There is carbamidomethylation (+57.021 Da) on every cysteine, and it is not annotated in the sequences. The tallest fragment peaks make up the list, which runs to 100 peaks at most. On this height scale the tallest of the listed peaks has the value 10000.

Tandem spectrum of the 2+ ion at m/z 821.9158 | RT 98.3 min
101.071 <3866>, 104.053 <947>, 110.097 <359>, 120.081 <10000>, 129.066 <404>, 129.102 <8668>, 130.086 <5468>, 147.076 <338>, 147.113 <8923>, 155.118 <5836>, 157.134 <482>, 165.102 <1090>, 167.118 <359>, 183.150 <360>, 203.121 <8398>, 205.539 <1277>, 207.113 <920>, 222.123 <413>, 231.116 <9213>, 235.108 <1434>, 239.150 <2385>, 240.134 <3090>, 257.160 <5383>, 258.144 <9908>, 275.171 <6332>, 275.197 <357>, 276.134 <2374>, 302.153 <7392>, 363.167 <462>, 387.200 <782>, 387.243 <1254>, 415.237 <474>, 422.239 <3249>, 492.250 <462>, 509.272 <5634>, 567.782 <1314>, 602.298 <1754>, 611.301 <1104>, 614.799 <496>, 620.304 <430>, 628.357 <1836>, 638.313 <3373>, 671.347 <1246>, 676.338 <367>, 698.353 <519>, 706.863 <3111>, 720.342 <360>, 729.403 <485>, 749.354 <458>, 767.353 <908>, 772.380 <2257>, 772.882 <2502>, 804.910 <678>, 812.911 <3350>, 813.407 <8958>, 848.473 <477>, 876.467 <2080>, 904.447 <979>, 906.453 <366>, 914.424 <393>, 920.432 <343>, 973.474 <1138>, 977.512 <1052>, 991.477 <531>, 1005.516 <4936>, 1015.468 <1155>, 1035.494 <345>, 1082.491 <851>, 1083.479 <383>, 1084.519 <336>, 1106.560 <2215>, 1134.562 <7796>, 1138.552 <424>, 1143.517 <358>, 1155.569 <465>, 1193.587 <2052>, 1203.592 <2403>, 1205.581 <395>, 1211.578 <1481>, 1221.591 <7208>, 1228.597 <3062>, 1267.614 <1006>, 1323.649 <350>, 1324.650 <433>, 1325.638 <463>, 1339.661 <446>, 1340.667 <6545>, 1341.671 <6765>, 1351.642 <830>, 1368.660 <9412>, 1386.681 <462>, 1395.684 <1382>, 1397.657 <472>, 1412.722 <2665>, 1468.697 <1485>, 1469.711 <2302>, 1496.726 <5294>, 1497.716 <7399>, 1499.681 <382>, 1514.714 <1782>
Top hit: VMAIGRTFEESFQK
Estimated confidence: 0.99
Precursor error: -0.9 ppm
Intensity explained: 81%
From protein: Carbamoyl-phosphate synthase [ammonia], mitochondrial (CPS1, P31327)
Protein positions: 798-811
Organism: Homo sapiens
Observed mass: 1641.817 Da
Peak identities: 101.071 -> immonium Q | 104.053 -> immonium M | 120.081 -> immonium F | 129.102 -> y1-H2O | 130.086 -> y1-NH3 | 147.113 -> y1 | 203.121 -> a2 | 207.113 -> internal SF-CO | 231.116 -> b2 | 235.108 -> internal SF | 257.160 -> y2-H2O | 258.144 -> y2-NH3 | 275.171 -> y2 | 276.134 -> internal FQ | 302.153 -> b3 | 363.167 -> internal SFQ | 387.243 -> a4 | 415.237 -> b4 | 422.239 -> y3 | 492.250 -> y4-NH3 | 509.272 -> y4 | 567.782 -> b10 2+ | 602.298 -> b11-H2O 2+ | 611.301 -> b11 2+ | 614.799 -> y10 2+ | 620.304 -> y5-H2O | 628.357 -> b6 | 638.313 -> y5 | 671.347 -> y11 2+ | 698.353 -> y12-NH3 2+ | 706.863 -> y12 2+ | 729.403 -> b7 | 749.354 -> y6-H2O | 767.353 -> y6 | 772.380 -> y13 2+ | 772.882 -> y13 2+ 13C | 812.911 -> p-H2O 2+ | 813.407 -> p-NH3 2+ | 876.467 -> b8 | 914.424 -> y7 | 1005.516 -> b9 | 1015.468 -> y8 | 1106.560 -> a10 | 1134.562 -> b10 | 1203.592 -> b11-H2O | 1211.578 -> y10-NH3 | 1221.591 -> b11 | 1228.597 -> y10 | 1324.650 -> y11-NH3 | 1340.667 -> a12 | 1341.671 -> y11 | 1351.642 -> b12-NH3 | 1368.660 -> b12 | 1395.684 -> y12-NH3 | 1412.722 -> y12 | 1496.726 -> b13

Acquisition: Species sampled: Homo sapiens. Recorded for this sample: method: Q Exactive, LC-MS/MS. Ion dissociation was performed by HCD.